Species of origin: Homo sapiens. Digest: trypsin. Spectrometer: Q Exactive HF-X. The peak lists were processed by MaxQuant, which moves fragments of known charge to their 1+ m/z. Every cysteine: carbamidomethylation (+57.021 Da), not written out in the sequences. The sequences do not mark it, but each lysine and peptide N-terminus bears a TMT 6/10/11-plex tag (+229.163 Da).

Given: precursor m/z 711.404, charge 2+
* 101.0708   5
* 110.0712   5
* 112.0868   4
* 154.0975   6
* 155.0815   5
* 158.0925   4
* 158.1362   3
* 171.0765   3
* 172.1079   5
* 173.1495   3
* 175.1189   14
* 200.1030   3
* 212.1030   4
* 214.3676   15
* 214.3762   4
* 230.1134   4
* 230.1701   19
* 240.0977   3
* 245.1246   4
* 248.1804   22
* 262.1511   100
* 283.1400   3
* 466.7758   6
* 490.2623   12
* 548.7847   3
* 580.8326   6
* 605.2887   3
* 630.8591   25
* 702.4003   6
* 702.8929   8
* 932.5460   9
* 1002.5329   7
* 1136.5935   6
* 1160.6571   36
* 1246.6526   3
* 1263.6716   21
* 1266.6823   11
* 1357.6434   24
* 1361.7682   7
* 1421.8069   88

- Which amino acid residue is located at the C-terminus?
  R, arginine.

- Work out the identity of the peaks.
  112.0868 Imm-R-NH3; 158.0925 y(1)-NH3; 175.1189 y(1); 230.1701 intact tag; 245.1246 y(2)-NH3; 262.1511 y(2); 466.7758 b(4)^2; 490.2623 y(4); 580.8326 b(6)^2; 605.2887 y(5); 702.4003 p-H2O^2; 702.8929 p-NH3^2; 932.5460 b(4); 1160.6571 b(6); 1421.8069 p

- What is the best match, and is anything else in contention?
  TKEDLDSR - fairly confident, 95%

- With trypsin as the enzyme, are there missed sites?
  1 left uncut: after K2.

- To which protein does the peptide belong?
  Beta/gamma crystallin domain-containing protein 1 (CRYBG1, Q9Y4K1), residues 1339 to 1346.